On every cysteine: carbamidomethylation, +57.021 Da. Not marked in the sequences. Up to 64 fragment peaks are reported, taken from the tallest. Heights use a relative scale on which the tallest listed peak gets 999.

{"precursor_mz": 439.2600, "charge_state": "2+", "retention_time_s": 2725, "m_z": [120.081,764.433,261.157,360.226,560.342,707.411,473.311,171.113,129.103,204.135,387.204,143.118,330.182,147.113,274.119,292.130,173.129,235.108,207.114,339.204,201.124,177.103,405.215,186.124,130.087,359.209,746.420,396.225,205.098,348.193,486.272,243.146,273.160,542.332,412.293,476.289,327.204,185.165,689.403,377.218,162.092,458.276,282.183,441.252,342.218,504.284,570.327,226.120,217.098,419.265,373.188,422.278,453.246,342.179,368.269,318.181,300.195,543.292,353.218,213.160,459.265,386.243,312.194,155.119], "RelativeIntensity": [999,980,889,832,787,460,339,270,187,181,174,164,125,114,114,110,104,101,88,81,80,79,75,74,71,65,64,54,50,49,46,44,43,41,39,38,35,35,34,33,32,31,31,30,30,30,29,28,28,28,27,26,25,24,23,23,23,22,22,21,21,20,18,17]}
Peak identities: y1 +K 147.113, y2 +G 204.135, y3 +G 261.157, y4 +V 360.226, y5 +I 473.311, y6 +S 560.342, y7 +F 707.411, y8 +G 764.433, b2 +LG 171.113, b3 +F 318.181, b4 +S 405.215, y1-H2O 129.103, y1-NH3 130.087, y2-H2O 186.124, y3-H2O 243.146, y6-H2O 542.332, y7-H2O 689.403, y8-H2O 746.420, b4-H2O 387.204, a2 143.118, a4 377.218, SI-CO internal 173.129, GF-CO internal 177.103, IV-CO internal 185.165, SI internal 201.124, GF internal 205.098, FS-CO internal 207.114, IV internal 213.160, FS-H2O internal 217.098, FS internal 235.108, GFS-H2O internal 274.119, SIV-H2O internal 282.183, GFS internal 292.130, SIV internal 300.195, IVGG internal 327.204, FSI-H2O internal 330.182, FSI internal 348.193, immonium F 120.081
Assignment: LGFSIVGGK
ID confidence: confident
Modifications: none
Theoretical neutral mass: 876.5069 Da
Precursor mass error: -1.7 ppm
Intensity explained: 90%
Protein match: Pro-interleukin-16 (IL16, Q14005)
Location: 227-235
Observed mass: 876.505 Da
Residues the ladder does not order: none

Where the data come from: Origin (species): Homo sapiens. Fragmentation used: HCD.